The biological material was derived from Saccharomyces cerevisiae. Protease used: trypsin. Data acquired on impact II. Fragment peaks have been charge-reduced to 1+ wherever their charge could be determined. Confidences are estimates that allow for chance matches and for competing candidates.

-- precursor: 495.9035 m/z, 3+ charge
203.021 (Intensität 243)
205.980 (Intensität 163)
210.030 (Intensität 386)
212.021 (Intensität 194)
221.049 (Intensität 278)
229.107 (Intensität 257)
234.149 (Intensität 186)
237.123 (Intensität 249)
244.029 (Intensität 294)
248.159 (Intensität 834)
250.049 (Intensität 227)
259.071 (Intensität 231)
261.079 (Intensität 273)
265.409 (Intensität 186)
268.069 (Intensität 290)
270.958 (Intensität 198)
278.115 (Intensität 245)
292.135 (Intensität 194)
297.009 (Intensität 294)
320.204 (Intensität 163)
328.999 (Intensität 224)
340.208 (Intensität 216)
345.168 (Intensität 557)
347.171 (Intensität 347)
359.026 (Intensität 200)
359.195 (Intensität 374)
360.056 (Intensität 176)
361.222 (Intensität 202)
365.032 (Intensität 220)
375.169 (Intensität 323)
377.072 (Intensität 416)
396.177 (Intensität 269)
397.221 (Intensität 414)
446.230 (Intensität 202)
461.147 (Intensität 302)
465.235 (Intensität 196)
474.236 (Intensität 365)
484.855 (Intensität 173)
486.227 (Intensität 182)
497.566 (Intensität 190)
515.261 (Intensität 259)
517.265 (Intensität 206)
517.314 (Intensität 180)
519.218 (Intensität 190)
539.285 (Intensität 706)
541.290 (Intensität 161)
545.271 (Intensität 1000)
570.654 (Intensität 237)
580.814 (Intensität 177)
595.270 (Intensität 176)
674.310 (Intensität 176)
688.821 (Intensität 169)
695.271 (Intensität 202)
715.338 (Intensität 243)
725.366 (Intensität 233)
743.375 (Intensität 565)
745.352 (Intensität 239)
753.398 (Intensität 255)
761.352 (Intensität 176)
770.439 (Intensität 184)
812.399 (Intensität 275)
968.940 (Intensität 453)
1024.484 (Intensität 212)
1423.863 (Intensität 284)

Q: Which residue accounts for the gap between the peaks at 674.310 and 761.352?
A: The observed gap, 87.042, agrees with the residue mass of serine (S), 87.032.

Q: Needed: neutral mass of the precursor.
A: Taking the proton mass 1.00728 off the m/z and then multiplying by 3 gives 1484.689 Da.

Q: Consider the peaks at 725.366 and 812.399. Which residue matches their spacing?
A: The gap is 87.033, which matches serine (S), residue mass 87.032.

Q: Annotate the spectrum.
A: b(4)-17^2 = 229.11 | y(2) = 248.16 | y(3)-17 = 359.20 | b(4) = 474.24 | y(4) = 539.29 | b(5) = 545.27 | b(6) = 674.31 | y(5) = 725.37 | b(7) = 761.35 | y(6) = 812.40

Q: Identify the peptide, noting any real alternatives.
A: SRTEAESWYQTK
How sure: almost certain

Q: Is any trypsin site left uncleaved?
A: Missed after R2; count 1.

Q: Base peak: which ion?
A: m/z 545.271: b(5), the first 5 residues (SRTEA), charge 1+.